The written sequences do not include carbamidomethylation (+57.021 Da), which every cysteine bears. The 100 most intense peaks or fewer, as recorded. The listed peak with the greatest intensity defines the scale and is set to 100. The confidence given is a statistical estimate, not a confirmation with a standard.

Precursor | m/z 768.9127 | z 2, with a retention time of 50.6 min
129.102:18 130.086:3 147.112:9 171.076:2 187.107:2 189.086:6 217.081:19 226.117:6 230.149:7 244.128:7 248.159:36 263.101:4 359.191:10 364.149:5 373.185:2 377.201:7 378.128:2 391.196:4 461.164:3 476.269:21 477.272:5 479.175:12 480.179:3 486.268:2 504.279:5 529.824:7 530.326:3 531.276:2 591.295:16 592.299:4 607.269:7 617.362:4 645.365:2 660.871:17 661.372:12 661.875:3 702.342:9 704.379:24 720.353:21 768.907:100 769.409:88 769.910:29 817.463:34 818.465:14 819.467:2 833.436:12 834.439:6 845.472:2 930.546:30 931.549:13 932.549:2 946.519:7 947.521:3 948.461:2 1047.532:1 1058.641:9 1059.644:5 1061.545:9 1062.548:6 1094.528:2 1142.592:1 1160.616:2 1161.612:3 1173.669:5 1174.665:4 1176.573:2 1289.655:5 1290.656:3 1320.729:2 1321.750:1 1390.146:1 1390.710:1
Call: TDFDKLIIDVETK - 0.99
Calculated monoisotopic mass: 1535.8083 Da
Precursor mass error: +1.7 ppm
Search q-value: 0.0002
Source protein: DNA-directed RNA polymerase subunit alpha (rpoA, A0QSL8)
Protein's organism: Mycolicibacterium smegmatis
Order not fixed by the main ion series: T1-D2
Identified fragments: y1-18 = 129.10 | y1-17 = 130.09 | y1 = 147.11 | a2 = 189.09 | b2 = 217.08 | y2-18 = 230.15 | int. DK = 244.13 | y2 = 248.16 | int. DF = 263.10 | y3-18 = 359.19 | b3 = 364.15 | y3 = 377.20 | int. DFD = 378.13 | int. FDK = 391.20 | b4-18 = 461.16 | y4 = 476.27 | y4 isotope = 477.27 | b4 = 479.18 | b4 isotope = 480.18 | int. FDKL = 504.28 | y9^2 = 529.82 | y9^2 isotope = 530.33 | b9^2 = 531.28 | y5 = 591.30 | y5 isotope = 592.30 | b5 = 607.27 | y11^2 = 660.87 | y11^2 isotope = 661.37 | y11^2 2nd isotope = 661.88 | b6-18 = 702.34 | y6 = 704.38 | b6 = 720.35 | parent^2 = 768.91 | parent^2 isotope = 769.41 | parent^2 2nd isotope = 769.91 | y7 = 817.46 | y7 isotope = 818.47 | y7 2nd isotope = 819.47 | b7 = 833.44 | b7 isotope = 834.44 | y8 = 930.55 | y8 isotope = 931.55 | y8 2nd isotope = 932.55 | b8 = 946.52 | b8 isotope = 947.52 | y9 = 1058.64 | y9 isotope = 1059.64 | b9 = 1061.55 | b9 isotope = 1062.55 | b10 = 1160.62 | b10 isotope = 1161.61 | y10 = 1173.67 | y10 isotope = 1174.67 | b11 = 1289.66 | b11 isotope = 1290.66 | y11 = 1320.73 | b12 = 1390.71

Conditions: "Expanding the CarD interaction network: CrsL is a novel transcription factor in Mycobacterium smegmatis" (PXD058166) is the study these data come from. The specimen is from Mycolicibacterium smegmatis. Sample conditions: material: cells; genotype: CarD-FLAG; treatment: anhydrotetracycline induction; dose: 1 ng/mL anhydrotetracycline; time: stationary phase (24 h); medium: Middlebrook 7H9 with 0.2% glycerol and 0.05% Tween 80; extract: anti-FLAG immunoprecipitation eluate. Digestion was done with trypsin. The spectra come from Orbitrap Fusion Lumos, and fragmentation was by HCD.